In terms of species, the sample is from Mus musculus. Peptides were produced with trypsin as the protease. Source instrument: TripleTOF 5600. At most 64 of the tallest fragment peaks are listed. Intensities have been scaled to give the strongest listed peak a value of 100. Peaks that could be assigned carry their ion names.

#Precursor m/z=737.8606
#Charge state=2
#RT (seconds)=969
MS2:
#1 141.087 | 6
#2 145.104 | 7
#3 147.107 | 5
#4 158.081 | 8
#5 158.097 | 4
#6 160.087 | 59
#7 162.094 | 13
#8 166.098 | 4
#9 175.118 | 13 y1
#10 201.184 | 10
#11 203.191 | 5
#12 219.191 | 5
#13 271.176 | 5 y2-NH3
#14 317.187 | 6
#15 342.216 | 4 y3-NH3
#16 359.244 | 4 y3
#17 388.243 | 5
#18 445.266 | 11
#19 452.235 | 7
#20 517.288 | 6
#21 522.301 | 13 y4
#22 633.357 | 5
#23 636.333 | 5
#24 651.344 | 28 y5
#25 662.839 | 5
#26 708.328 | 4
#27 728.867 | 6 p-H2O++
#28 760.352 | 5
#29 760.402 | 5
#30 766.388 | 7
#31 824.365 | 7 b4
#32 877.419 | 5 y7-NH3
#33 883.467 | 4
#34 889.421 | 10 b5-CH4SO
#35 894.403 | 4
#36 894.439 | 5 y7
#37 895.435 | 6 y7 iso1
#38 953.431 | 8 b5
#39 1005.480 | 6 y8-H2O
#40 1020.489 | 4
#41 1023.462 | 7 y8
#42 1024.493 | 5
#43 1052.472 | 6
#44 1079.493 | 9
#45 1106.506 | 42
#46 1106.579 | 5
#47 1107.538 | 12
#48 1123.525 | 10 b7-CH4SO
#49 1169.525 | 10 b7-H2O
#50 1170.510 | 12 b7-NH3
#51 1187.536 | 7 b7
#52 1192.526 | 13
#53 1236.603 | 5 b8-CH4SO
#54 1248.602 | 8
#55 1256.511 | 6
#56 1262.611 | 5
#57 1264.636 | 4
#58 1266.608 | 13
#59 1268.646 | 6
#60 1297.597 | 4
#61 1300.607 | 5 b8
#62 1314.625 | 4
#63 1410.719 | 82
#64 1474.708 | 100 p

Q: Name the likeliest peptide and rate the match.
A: [iTRAQ8plex]-M[Oxidation]EQDEYALR 99%